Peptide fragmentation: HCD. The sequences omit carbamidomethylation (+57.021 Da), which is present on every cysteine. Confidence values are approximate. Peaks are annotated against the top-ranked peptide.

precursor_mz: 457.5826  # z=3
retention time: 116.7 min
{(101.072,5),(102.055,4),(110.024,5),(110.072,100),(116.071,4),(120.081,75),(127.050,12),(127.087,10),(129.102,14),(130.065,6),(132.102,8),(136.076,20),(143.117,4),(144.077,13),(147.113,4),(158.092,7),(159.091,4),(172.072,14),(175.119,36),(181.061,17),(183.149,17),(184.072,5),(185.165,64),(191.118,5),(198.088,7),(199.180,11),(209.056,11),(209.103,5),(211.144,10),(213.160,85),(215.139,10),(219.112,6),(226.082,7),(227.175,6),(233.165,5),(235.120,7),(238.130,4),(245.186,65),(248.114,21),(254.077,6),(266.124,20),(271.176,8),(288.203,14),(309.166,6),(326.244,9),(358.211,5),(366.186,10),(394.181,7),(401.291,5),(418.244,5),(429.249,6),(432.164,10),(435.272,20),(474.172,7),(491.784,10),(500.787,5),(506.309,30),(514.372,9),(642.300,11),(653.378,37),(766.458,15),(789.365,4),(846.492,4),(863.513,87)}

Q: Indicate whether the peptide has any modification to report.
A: No, none.

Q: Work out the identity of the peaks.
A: 175.119 y1+ +R; 288.203 y2+ +L; 435.272 y3+ +F; 506.309 y4+ +A; 653.378 y5+ +F; 766.458 y6+ +L; 863.513 y7+ +P; 500.787 y8++ +H; 172.072 b2+ +NG; 158.092 y1-NH3+; 271.176 y2-NH3+; 418.244 y3-NH3+; 846.492 y7-NH3+; 226.082 b3-NH3+; 144.077 a2+; 183.149 internal-PL-CO; 191.118 internal-FA-CO; 209.103 internal-AH; 211.144 internal-PL; 219.112 internal-FA; 235.120 internal-HP; 266.124 internal-GAH; 358.211 internal-PLF; 429.249 internal-PLFA; 110.072 immonium H; 120.081 immonium F

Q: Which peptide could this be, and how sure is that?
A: NGAGAHPLFAFLR (0.99)

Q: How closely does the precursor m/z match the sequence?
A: Theoretical m/z = 457.5824, thus error = +0.3 ppm.

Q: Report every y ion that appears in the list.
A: y1, y2, y3, y4, y5, y6, y7 and y8.